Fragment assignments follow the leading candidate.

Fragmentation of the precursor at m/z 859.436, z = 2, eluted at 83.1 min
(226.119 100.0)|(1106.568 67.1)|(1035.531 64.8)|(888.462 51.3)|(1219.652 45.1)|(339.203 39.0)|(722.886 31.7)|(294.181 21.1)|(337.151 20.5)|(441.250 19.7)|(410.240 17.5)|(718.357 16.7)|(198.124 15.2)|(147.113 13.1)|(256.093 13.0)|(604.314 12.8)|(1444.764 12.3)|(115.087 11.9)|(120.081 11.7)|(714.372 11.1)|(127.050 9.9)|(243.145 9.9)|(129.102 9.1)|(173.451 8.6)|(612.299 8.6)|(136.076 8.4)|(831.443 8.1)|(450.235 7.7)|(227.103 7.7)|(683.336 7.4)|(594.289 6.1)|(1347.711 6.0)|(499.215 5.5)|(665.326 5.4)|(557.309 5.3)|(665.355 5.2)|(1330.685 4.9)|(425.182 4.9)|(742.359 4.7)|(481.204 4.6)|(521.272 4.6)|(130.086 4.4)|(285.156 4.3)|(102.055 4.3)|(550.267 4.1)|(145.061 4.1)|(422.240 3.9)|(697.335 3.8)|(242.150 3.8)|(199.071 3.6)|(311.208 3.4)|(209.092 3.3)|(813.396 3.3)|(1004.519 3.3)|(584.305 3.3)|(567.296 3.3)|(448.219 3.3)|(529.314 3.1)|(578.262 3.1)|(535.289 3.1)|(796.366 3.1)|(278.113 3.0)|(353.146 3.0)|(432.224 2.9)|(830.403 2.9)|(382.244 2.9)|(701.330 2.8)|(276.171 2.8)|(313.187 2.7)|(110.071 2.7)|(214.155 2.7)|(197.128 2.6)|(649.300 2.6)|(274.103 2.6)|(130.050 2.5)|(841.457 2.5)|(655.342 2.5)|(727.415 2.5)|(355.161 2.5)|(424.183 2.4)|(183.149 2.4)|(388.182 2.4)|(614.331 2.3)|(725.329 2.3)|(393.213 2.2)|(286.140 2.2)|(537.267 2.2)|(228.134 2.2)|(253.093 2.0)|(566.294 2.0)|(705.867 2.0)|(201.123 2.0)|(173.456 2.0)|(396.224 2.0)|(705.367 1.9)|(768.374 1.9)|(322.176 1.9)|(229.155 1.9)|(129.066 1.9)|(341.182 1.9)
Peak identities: 102.055 (immonium E) | 120.081 (immonium F) | 127.050 (b2-H2O) | 129.102 (y1-H2O) | 130.086 (y1-NH3) | 136.076 (immonium Y) | 145.061 (b2) | 147.113 (y1) | 198.124 (internal PQ-CO) | 209.092 (internal EP-H2O) | 214.155 (internal QL-CO) | 226.119 (internal PQ) | 227.103 (internal EP) | 228.134 (internal LN) | 242.150 (internal QL) | 256.093 (b3-H2O) | 274.103 (b3) | 276.171 (y2-H2O) | 278.113 (internal NY) | 285.156 (internal GLN) | 294.181 (y2) | 313.187 (internal QLA) | 337.151 (internal EPQ-H2O) | 339.203 (internal PQL) | 353.146 (b4-H2O) | 355.161 (internal EPQ) | 410.240 (internal PQLA) | 425.182 (internal NYF) | 432.224 (internal FGLN) | 441.250 (y3) | 448.219 (internal GLNY) | 481.204 (b5-H2O) | 499.215 (b5) | 557.309 (internal PQLAF) | 584.305 (a6) | 594.289 (b6-H2O) | 604.314 (y4) | 612.299 (b6) | 614.331 (internal PQLAFG) | 655.342 (a7) | 665.326 (b7-H2O) | 683.336 (b7) | 701.330 (y5-NH3) | 714.372 (y12-NH3 2+) | 718.357 (y5) | 722.886 (y12 2+) | 830.403 (b8) | 831.443 (y6) | 888.462 (y7) | 1035.531 (y8) | 1106.568 (y9) | 1219.652 (y10) | 1330.685 (y11-NH3) | 1347.711 (y11) | 1444.764 (y12)
Suggested sequence: GSEPQLAFGLNYFFK
Confidence: 99%
Modified residues: none | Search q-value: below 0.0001 | Protein: Phenylalanine--tRNA ligase beta subunit (pheT, A0AA86DXI8) | Position in protein: 356-370 | Organism: Sulfurospirillum multivorans | Precursor neutral mass: 1716.857 Da

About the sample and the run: The study's record names Sulfurospirillum multivorans and Sulfurospirillum cavolei NBRC 109482. Sample conditions: material: cells; extract: crude extract, short SDS gel cleanup. The digestion used trypsin. The instrument was Orbitrap Fusion, and the fragmentation method was HCD.